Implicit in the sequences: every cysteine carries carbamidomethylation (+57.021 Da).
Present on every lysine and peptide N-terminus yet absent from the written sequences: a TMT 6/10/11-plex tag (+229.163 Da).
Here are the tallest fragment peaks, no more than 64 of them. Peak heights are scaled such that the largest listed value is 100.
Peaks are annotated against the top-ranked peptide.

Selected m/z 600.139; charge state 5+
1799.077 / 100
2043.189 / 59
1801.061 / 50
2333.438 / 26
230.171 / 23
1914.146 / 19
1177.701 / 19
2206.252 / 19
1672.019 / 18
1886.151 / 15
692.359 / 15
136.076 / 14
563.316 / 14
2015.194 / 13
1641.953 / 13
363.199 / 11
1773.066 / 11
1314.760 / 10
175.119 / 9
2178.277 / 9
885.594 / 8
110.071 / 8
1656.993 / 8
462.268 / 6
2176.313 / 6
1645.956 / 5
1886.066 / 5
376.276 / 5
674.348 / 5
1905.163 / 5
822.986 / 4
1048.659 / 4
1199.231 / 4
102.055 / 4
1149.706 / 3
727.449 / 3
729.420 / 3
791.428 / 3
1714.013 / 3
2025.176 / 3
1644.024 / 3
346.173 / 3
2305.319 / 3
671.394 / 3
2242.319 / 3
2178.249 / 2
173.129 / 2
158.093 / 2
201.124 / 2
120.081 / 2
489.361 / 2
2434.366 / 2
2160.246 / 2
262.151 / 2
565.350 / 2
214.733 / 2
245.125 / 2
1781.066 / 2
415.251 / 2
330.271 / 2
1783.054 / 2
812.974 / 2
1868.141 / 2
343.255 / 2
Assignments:
175.119  y1+ +R
262.151  y2+ +S
363.199  y3+ +T
462.268  y4+ +V
563.316  y5+ +T
692.359  y6+ +E
791.428  y7+ +V
415.251  b2+ +NA
885.594  b4+ +LK
1048.659  b5+ +Y
1177.701  b6+ +E
1314.760  b7+ +H
1672.019  b8+ +K
1801.061  b9+ +E
1914.146  b10+ +I
2043.189  b11+ +E
2206.252  b12+ +Y
2305.319  b13+ +V
2434.366  b14+ +E
158.093  y1-NH3+
245.125  y2-NH3+
346.173  y3-NH3+
674.348  y6-H2O+
1783.054  b9-H2O+
2025.176  b11-H2O+
1149.706  a6+
1644.024  a8+
1773.066  a9+
1886.151  a10+
2015.194  a11+
2178.249  a12+
173.129  internal TV-CO
201.124  internal TV
102.055  Imm-E
110.071  Imm-H
136.076  Imm-Y
230.171  tag ion
Sequences that fit:
#1 NALKYEHKEIEYVETVTSR, 0.99
PTMs: only the fixed ones
Calculated mass: 2995.6587 Da
Matched intensity: 63%
Backbone bonds with an ion: 16 of 18
Measured neutral mass: 2995.659 Da
Stretches of unproven order: N1-A2, L3-K4

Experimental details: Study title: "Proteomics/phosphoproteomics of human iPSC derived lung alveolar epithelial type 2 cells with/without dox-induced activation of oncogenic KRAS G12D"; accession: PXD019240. Sample source (organism): Homo sapiens. Conditions of this sample: strain: iPSC line with NKX2-1 GFP and SFTPC tdTomato reporters; material: iPSC-derived alveolar epithelial type 2 cells; genotype: doxycycline-inducible KRAS G12D in AAVS1; extract: whole proteome; tmt mix: doxycycline vs vehicle. Proteolytic enzyme: trypsin. The peptides were measured on Q Exactive HF-X. Fragment m/z values are singly charged equivalents where a charge could be assigned, and as recorded otherwise.